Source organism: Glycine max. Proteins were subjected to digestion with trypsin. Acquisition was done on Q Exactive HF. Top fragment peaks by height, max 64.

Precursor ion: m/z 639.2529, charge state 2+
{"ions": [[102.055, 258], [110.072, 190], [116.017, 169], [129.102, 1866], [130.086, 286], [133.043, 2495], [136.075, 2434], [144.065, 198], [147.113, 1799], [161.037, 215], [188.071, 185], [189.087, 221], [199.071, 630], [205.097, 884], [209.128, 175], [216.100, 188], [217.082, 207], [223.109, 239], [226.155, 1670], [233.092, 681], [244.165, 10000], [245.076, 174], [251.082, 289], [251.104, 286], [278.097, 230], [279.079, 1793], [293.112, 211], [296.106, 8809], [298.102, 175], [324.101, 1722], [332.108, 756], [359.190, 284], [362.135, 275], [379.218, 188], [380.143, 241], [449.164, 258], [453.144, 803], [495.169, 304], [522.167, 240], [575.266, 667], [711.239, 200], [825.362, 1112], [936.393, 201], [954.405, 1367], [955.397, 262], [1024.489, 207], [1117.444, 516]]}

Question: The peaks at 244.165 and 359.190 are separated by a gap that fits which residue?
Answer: Gap 115.025: aspartate (D), residue mass 115.027.

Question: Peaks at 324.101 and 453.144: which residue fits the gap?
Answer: The spacing comes out at 129.043. That corresponds to glutamate (E), residue mass 129.043.

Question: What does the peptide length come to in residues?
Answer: 10 amino acid residues.

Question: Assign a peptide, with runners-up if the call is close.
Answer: C(+57.02)YESYSEDPK
ID confidence: almost certain
Other candidates: none close

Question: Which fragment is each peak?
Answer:
| m/z | ion |
|---|---|
| 147.113 | y1+ |
| 244.165 | y2+ |
| 359.190 | y3+ |
| 575.266 | y5+ |
| 825.362 | y7+ |
| 954.405 | y8+ |
| 324.101 | b2+ |
| 453.144 | b3+ |
| 129.102 | y1-H2O+ |
| 130.086 | y1-NH3+ |
| 226.155 | y2-H2O+ |
| 936.393 | y8-H2O+ |
| 522.167 | b4-H2O+ |
| 133.043 | a1+ |
| 296.106 | a2+ |
| 189.087 | ES-CO internal |
| 199.071 | ES-H2O internal |
| 217.082 | ES internal |
| 223.109 | SY-CO internal |
| 233.092 | SY-H2O internal |
| 245.076 | ED internal |
| 251.104 | SY internal |
| 293.112 | YE internal |
| 332.108 | SED internal |
| 362.135 | YES-H2O internal |
| 380.143 | YES internal |
| 495.169 | YSED internal |
| 102.055 | imm. E |
| 136.075 | imm. Y |